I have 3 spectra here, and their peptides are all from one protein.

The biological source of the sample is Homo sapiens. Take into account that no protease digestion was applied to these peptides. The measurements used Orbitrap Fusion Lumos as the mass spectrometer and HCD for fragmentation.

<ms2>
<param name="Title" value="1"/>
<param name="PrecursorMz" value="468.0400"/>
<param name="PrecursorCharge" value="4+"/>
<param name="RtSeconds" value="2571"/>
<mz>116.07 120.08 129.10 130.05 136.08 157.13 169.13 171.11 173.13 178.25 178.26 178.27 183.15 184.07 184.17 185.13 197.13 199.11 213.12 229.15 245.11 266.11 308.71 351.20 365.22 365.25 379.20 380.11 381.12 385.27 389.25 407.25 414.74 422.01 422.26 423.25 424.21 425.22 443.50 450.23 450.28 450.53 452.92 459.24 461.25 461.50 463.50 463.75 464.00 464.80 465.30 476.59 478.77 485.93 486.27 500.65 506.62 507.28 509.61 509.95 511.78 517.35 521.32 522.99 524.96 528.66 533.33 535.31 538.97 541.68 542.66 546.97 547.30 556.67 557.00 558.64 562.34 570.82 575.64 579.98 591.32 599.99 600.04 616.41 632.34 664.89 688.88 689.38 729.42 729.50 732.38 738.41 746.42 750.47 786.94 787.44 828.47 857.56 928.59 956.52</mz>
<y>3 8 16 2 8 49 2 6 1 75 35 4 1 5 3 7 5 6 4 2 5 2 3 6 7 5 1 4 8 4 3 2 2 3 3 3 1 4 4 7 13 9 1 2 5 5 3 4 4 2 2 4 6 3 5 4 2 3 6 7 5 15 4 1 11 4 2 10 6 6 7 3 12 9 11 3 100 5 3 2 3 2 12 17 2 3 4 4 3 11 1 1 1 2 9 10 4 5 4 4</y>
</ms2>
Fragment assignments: y3 389.25 | y4 517.35 | y5 616.41 | y5²⁺ 308.71 | y6 729.50 | y6²⁺ 365.25 | y7 857.56 | y8 928.59 | y8²⁺ 464.80 | y13²⁺ 750.47 | y13³⁺ 500.65 | y15³⁺ 562.34 | y15⁴⁺ 422.01 | y16³⁺ 600.04 | y16⁴⁺ 450.28 | b2 185.13 | b11²⁺ 570.82 | a2 157.13 | y15⁴⁺ iso1 422.26 | y16⁴⁺ iso1 450.53 | y8²⁺ iso1 465.30
Best match: AIGQKRSTVAQLVKRLT - 0.99

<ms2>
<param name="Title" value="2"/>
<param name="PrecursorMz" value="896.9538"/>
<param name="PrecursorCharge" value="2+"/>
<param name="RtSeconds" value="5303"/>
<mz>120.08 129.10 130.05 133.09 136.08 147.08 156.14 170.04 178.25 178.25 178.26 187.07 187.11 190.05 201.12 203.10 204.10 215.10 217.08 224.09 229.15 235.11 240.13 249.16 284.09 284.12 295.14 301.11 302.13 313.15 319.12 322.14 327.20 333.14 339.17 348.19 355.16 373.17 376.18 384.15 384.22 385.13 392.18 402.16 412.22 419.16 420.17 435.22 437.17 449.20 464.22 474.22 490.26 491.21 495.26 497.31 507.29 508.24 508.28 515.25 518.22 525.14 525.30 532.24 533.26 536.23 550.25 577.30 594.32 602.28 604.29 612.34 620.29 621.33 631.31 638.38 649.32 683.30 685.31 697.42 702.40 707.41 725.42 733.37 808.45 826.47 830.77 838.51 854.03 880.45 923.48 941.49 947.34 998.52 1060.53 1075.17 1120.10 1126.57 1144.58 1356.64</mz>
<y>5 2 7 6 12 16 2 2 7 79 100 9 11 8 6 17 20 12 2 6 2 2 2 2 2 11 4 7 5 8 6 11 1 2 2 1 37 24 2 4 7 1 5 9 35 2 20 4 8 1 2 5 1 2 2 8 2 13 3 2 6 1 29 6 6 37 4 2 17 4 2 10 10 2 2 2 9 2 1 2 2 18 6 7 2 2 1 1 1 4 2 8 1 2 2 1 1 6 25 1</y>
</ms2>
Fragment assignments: y1 147.08 | y2 204.10 | y3 319.12 | y4 420.17 | y5 533.26 | y6 620.29 | y7 733.37 | y11 1144.58 | b2 215.10 | b3 302.13 | b4 373.17 | b5 536.23 | b6 649.32 | b10 1060.53 | y1-NH3 130.05 | y2-NH3 187.07 | y3-H2O 301.11 | y4-H2O 402.16 | y5-H2O 515.25 | y6-H2O 602.28 | y11-H2O 1126.57 | b3-H2O 284.12 | b4-H2O 355.16 | b5-H2O 518.22 | b6-H2O 631.31 | a2 187.11 | a5 508.24 | a6 621.33 | int(PTN-H2O) 295.14 | int(PTN) 313.15 | int(SAY) 322.14 | int(NVI) 327.20 | int(AYI) 348.19 | int(PTNV) 412.22 | int(SAYI) 435.22 | int(PTNVI) 525.30 | int(PTNVIS) 612.34 | Y immonium 136.08
Best match: DVSAYIPTNVISITDGQ - 0.99

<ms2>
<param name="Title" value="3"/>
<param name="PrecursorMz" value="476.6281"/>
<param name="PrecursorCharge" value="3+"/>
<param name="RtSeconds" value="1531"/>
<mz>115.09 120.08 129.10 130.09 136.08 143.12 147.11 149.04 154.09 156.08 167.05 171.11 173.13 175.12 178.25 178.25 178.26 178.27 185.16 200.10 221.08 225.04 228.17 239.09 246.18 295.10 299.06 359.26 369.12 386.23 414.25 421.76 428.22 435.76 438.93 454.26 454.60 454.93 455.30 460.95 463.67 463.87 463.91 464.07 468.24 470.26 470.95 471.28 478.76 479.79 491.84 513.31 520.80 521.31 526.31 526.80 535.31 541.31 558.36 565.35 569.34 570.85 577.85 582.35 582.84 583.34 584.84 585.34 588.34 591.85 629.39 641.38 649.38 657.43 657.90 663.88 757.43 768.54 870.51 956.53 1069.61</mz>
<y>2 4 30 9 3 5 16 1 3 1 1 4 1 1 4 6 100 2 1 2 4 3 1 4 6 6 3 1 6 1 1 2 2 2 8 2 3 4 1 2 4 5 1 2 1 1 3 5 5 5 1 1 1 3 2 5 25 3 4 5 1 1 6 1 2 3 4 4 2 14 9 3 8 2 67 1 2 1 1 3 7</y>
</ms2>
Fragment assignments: y1 147.11 | y2 246.18 | y3 359.26 | y5 558.36 | y6 657.43 | y10²⁺ 565.35 | y11²⁺ 629.39 | y12²⁺ 657.90 | y12³⁺ 438.93 | b2 171.11 | b7²⁺ 386.23 | b8 870.51 | b8²⁺ 435.76 | b9²⁺ 471.28 | b10 1069.61 | b10²⁺ 535.31 | b11²⁺ 591.85 | b12²⁺ 641.38 | y1-H2O 129.10 | y1-NH3 130.09 | y2-H2O 228.17 | y8-H2O²⁺ 414.25 | y12-NH3²⁺ 649.38 | b10-H2O²⁺ 526.31 | b10-NH3²⁺ 526.80 | b11-H2O²⁺ 582.84 | b11-NH3²⁺ 583.34 | a2 143.12 | precursor-NH3³⁺ 470.95 | int(AQ) 200.10
Best match: IGQKRSTVAQLVK - 0.99

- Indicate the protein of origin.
  ATP synthase F(1) complex subunit alpha, mitochondrial (ATP5F1A, P25705).

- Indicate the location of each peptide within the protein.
  AIGQKRSTVAQLVKRLT (248-264), IGQKRSTVAQLVK (249-261), DVSAYIPTNVISITDGQ (376-392).

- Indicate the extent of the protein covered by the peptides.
  6%, that is 34 of 553 residues.